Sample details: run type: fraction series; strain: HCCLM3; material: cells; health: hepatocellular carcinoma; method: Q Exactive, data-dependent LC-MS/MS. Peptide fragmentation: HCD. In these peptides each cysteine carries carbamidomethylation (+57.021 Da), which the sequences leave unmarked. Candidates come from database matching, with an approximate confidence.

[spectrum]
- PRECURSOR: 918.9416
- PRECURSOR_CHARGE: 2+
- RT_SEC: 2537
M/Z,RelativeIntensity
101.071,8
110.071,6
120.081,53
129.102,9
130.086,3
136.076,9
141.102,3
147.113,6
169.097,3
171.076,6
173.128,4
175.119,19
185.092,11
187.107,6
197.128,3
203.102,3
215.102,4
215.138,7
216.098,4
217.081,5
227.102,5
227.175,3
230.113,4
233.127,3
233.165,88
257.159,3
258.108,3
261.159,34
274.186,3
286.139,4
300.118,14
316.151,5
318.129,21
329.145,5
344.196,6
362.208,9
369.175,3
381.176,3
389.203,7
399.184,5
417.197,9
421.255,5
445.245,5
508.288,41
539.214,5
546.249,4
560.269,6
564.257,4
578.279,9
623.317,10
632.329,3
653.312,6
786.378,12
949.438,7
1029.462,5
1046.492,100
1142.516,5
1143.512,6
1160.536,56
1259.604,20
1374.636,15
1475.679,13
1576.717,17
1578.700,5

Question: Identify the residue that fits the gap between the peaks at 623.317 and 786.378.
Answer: The spacing comes out at 163.061. That corresponds to tyrosine (Y), residue mass 163.063.

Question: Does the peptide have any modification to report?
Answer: No modifications to list.

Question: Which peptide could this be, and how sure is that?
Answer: FITTDVNPYYDSFVR
Chance of being right: 99%

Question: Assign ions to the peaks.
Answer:
120.081: imm. F
136.076: imm. Y
175.119: y1
185.092: TT-H2O internal
187.107: DV-CO internal
197.128: IT-H2O internal
203.102: TT internal
215.102: DV internal
215.138: IT internal
217.081: TD internal
233.165: a2
257.159: y2-NH3
261.159: b2
274.186: y2
300.118: TTD-H2O internal
316.151: TDV internal
318.129: TTD internal
329.145: DVN internal
344.196: b3-H2O
362.208: b3
417.197: TTDV internal
421.255: y3
445.245: b4-H2O
508.288: y4
539.214: PYYD internal
560.269: b5-H2O
578.279: b5
623.317: y5
786.378: y6
949.438: y7
1029.462: y8-NH3
1046.492: y8
1142.516: y9-H2O
1143.512: y9-NH3
1160.536: y9
1259.604: y10
1374.636: y11
1475.679: y12
1576.717: y13

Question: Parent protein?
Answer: Leucine--tRNA ligase, cytoplasmic (LARS1, Q9P2J5), residues 205 to 219.